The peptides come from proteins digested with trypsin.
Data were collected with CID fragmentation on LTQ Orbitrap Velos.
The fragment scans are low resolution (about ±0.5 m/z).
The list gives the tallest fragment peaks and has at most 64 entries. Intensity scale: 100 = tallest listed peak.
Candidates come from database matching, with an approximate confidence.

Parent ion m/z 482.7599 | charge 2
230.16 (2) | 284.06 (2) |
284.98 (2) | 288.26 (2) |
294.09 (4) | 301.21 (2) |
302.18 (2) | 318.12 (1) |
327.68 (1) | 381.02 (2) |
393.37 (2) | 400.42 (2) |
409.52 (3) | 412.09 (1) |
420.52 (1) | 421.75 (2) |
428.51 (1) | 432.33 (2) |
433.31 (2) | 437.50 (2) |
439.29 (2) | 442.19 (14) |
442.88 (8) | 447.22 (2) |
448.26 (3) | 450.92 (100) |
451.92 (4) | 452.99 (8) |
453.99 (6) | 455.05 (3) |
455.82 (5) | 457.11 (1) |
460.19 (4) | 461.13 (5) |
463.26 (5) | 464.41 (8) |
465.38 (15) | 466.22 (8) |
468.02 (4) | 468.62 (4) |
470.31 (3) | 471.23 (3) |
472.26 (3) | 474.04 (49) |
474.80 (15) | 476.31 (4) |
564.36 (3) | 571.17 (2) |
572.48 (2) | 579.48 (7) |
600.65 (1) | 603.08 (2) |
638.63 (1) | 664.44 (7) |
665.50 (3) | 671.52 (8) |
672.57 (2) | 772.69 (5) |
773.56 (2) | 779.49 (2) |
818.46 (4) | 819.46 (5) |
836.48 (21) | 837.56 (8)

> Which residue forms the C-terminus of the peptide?
Lysine, written K.

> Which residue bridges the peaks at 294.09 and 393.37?
Observed difference: 99.28. Matching residue: valine (V). Residue mass: 99.07.

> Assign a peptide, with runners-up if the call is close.
KGDTVAVM(ox)K
Match confidence: 0.99

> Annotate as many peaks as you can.
y2 294.09, b3 301.21, y3 393.37, y4 464.41, prec-H2O 2+ 474.04, y6 664.44, y6 M+1 665.50, b7 671.52, b7 M+1 672.57, y7 779.49, y8-NH3 819.46, y8 836.48, y8 M+1 837.56

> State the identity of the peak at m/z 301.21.
m/z 301.21 = b3; the first 3 residues (KGD), charge 1+.

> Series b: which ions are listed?
b3 and b7.

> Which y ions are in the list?
y2, y3, y4, y6, y7 and y8.